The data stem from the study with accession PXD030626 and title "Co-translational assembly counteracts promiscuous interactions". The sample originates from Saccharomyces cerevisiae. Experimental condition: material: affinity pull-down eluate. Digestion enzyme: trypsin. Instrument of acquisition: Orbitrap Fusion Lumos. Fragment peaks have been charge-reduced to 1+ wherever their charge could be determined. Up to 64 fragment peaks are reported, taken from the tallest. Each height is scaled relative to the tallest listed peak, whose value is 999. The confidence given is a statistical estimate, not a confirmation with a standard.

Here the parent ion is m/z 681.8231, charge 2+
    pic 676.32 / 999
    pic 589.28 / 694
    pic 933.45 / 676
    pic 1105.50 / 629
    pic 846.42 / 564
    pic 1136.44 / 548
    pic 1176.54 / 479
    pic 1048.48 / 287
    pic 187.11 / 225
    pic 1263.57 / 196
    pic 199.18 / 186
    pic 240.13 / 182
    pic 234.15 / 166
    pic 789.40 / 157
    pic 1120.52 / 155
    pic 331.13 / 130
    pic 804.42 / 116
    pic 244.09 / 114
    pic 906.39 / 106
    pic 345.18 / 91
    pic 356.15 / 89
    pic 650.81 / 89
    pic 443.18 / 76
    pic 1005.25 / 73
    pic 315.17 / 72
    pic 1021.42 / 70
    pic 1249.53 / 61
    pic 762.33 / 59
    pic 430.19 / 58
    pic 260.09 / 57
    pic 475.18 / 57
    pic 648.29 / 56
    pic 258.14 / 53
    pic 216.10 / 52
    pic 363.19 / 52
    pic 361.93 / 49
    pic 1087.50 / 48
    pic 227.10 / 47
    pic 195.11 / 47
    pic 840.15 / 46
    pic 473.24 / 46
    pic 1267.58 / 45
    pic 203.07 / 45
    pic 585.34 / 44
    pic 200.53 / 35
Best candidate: VSAGDSGISPEESK
Match confidence: 0.99
Monoisotopic mass: 1361.6311 Da | Error: +0.4 ppm | Cleavages seen: 11 of 13 | Protein: Regulatory protein SIR4 (SIR4, P11978) | Location: 258-271 | Protein's organism: Saccharomyces cerevisiae | Order not fixed by the main ion series: P10-E11, S13-K14
Ion assignments:
mz,ion
187.11,b2
203.07,int(DS)
216.10,int(SAG)
227.10,int(PE)
234.15,y2
240.13,b3-H2O
244.09,int(AGD)
258.14,b3
260.09,int(GDS)
315.17,b4
331.13,int(SAGD)
345.18,y3-H2O
356.15,int(PEE)
363.19,y3
430.19,b5
443.18,int(SPEE)
589.28,y5
676.32,y6
789.40,y7
846.42,y8
933.45,y9
1048.48,y10
1087.50,y11-H2O
1105.50,y11
1176.54,y12
1263.57,y13